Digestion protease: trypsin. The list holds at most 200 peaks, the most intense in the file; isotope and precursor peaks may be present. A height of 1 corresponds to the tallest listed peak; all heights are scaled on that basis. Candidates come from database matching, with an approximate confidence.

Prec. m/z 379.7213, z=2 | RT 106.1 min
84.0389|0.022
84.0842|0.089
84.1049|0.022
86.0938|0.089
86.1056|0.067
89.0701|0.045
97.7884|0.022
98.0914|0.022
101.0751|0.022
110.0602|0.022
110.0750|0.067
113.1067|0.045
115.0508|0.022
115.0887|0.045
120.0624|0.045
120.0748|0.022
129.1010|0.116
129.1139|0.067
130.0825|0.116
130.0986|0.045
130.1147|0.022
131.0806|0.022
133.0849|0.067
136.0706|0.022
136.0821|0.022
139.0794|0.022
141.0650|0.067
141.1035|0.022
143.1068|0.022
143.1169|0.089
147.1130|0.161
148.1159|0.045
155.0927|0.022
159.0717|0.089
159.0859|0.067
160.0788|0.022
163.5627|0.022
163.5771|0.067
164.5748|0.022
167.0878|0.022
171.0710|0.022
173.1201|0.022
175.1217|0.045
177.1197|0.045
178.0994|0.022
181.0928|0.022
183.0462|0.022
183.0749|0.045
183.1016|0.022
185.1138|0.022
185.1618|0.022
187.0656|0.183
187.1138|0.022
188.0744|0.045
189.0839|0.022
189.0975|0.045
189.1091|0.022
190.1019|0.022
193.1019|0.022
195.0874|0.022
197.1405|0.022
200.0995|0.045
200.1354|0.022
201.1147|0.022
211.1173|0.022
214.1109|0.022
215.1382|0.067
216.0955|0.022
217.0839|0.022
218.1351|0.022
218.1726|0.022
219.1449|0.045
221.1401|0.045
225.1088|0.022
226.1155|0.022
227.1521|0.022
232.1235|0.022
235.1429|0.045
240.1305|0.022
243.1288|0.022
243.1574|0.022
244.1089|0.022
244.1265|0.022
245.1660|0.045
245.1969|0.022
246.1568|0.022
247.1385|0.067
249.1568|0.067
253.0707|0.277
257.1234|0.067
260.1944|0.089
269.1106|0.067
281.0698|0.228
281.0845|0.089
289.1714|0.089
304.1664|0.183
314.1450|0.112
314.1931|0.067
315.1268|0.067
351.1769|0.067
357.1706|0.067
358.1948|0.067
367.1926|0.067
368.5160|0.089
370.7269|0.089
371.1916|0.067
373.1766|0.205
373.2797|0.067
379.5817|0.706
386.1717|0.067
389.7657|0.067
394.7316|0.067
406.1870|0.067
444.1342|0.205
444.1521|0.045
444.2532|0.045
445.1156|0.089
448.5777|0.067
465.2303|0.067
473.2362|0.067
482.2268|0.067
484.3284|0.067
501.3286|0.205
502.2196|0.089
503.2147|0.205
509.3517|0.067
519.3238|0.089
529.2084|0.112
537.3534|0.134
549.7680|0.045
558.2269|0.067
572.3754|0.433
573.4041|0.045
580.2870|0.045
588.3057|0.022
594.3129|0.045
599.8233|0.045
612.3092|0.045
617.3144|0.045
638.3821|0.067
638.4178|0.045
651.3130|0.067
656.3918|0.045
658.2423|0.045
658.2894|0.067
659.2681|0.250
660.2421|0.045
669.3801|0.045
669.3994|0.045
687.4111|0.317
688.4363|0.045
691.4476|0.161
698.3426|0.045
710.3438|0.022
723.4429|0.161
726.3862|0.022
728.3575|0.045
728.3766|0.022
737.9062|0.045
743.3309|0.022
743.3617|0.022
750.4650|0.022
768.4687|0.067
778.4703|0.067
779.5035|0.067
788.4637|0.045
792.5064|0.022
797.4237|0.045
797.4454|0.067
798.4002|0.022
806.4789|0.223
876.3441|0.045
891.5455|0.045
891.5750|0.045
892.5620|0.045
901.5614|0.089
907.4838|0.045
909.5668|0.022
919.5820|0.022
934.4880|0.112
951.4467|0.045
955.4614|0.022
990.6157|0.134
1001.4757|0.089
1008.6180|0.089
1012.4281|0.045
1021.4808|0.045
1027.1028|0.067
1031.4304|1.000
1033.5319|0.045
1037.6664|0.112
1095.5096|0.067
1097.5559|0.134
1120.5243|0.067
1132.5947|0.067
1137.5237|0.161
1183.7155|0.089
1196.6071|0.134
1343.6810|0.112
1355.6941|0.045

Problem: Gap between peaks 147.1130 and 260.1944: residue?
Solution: The spacing of 113.0814 matches leucine or isoleucine (L/I), whose residue mass is 113.0841.

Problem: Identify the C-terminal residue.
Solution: That is lysine (K).

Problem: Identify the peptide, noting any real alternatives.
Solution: ADAQILK (very high)

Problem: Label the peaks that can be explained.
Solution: 147.1130 (y1), 260.1944 (y2), 373.2797 (y3), 501.3286 (y4), 572.3754 (y5), 687.4111 (y6), 187.0656 (b2), 386.1717 (b4), 612.3092 (b6), 129.1010 (y1-H2O), 130.0825 (y1-NH3), 484.3284 (y4-NH3), 669.3994 (y6-H2O), 482.2268 (b5-NH3), 594.3129 (b6-H2O), 159.0717 (a2), 370.7269 (precursor-H2O²⁺), 86.0938 (immonium L/I), 148.1159 (y1 iso1)

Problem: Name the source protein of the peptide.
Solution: Outer membrane protein assembly factor BamA (bamA, O25369, Helicobacter pylori), residues 350 to 356.

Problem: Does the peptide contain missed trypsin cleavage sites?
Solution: Zero.